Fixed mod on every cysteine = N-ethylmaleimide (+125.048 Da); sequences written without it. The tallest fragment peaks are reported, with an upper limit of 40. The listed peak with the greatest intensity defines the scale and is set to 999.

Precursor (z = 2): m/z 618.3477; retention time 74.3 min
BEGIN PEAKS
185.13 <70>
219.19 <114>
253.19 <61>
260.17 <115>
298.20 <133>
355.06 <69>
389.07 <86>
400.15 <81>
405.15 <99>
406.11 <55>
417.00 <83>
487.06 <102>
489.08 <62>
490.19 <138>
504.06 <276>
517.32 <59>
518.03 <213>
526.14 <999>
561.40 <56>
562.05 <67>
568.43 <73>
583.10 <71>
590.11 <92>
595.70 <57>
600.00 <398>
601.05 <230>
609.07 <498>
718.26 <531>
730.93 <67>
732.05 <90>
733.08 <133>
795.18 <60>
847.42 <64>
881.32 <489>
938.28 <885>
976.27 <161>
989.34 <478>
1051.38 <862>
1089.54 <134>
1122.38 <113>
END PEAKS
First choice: IALGYTLDEIK (0.99)
Mods: none; Molecular formula: C57H94N12O18; Monoisotopic mass: 1234.6809 Da; Explained intensity: 72%; Cleavages seen: 9 of 10; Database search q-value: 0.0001; Precursor neutral mass: 1234.681 Da
Peak annotations: [(185.13, "b2"), (260.17, "y2"), (298.20, "b3"), (355.06, "b4"), (389.07, "y3"), (487.06, "y4-NH3"), (490.19, "a5"), (504.06, "y4"), (517.32, "y9-H2O(2+)"), (518.03, "b5"), (526.14, "y9(2+)"), (609.07, "prec-H2O(2+)"), (718.26, "y6"), (732.05, "b7"), (847.42, "b8"), (881.32, "y7"), (938.28, "y8"), (976.27, "b9"), (1051.38, "y9"), (1089.54, "b10"), (1122.38, "y10")]

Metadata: Digestion was done with trypsin. Precursors were fragmented using CID; instrument: Orbitrap Fusion Lumos. Fragment masses are of low resolution, good to about 0.5 m/z.